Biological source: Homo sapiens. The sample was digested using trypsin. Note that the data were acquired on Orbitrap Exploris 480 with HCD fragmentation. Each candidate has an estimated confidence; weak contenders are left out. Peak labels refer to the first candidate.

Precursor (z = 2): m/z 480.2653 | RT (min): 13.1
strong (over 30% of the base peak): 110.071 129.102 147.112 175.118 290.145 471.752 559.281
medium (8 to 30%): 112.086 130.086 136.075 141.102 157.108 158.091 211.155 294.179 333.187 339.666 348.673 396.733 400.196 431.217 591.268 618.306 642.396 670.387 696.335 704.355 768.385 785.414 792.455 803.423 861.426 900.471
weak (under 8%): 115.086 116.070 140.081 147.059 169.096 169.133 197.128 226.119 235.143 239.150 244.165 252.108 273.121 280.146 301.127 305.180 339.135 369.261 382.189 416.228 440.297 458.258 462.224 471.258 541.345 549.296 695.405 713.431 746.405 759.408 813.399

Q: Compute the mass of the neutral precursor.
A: Computed: 958.516 Da. Method: (m/z − 1.00728) × 2.

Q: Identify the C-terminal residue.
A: Residue: arginine (R).

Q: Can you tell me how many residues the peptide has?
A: A total of 8 residues.

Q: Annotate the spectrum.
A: 112.086 imm(R-NH3), 157.108 y1-H2O, 158.091 y1-NH3, 175.118 y1, 239.150 b2-NH3, 252.108 y4-NH3²⁺, 273.121 y2-NH3, 290.145 y2, 369.261 b3, 440.297 b4, 471.258 prec-H2O²⁺, 471.752 prec-NH3²⁺, 541.345 b5, 591.268 y5, 642.396 a6, 670.387 b6, 704.355 y6, 768.385 b7-NH3, 785.414 b7, 803.423 y7

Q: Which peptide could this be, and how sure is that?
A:
1. RVLATEDR (firm, 99%)

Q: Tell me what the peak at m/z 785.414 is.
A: For m/z 785.414, the assignment is b7: the first 7 residues (RVLATED), charge 1+.

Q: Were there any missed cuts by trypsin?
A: Cleavage did not occur after R1; the total is 1.